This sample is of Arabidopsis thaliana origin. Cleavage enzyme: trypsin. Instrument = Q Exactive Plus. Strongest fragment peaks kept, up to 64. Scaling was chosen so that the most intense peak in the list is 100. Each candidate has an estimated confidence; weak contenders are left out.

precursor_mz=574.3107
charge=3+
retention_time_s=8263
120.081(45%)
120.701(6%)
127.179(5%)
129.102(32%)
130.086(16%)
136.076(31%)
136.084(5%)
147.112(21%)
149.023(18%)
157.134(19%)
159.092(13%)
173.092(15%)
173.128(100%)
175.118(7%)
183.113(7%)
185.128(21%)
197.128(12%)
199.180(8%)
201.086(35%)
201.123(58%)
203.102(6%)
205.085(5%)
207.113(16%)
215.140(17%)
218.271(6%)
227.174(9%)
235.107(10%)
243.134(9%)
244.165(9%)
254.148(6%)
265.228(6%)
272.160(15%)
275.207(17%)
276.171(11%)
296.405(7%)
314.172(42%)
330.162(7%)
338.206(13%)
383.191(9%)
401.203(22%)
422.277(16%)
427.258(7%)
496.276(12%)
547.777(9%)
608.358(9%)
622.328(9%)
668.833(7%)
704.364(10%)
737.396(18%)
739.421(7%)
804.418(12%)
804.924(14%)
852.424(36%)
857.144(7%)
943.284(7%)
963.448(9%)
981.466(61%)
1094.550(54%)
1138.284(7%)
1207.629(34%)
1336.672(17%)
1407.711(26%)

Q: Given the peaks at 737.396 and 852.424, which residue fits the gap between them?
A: The distance between the peaks is 115.028, which fits the residue mass of aspartate (D), 115.027.

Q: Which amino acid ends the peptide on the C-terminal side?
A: It is lysine (K).

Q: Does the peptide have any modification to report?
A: None to report.

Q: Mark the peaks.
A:
  147.112 y(1) +K
  275.207 y(2) +K
  422.277 y(3) +F
  608.358 y(4) +W
  737.396 y(5) +E
  852.424 y(6) +D
  981.466 y(7) +E
  1094.550 y(8) +L
  547.777 y(8)++
  1207.629 y(9) +L
  1336.672 y(10) +E
  1407.711 y(11) +A
  704.364 y(11)++
  804.418 y(13)++ +SI
  201.123 b(2) +IS
  129.102 y(1)-H2O
  130.086 y(1)-NH3
  963.448 y(7)-H2O
  183.113 b(2)-H2O
  496.276 b(5)-H2O
  173.128 a(2)
  157.134 int(IA-CO)
  173.092 int(AE-CO)
  185.128 int(IA)
  199.180 int(LL-CO)
  201.086 int(AE)
  215.140 int(EL-CO)
  227.174 int(LL)
  243.134 int(EL)
  254.148 int(SIA-H2O)
  272.160 int(SIA)
  276.171 int(FK)
  314.172 int(IAE)
  401.203 int(SIAE)
  120.081 imm. F
  159.092 imm. W
  804.924 y(13)++ isotope

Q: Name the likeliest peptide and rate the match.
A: {"ISIAELLEDEWFKK": "99%"}

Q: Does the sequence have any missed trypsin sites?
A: Count: 1. Location: after K13.

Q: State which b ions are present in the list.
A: b2.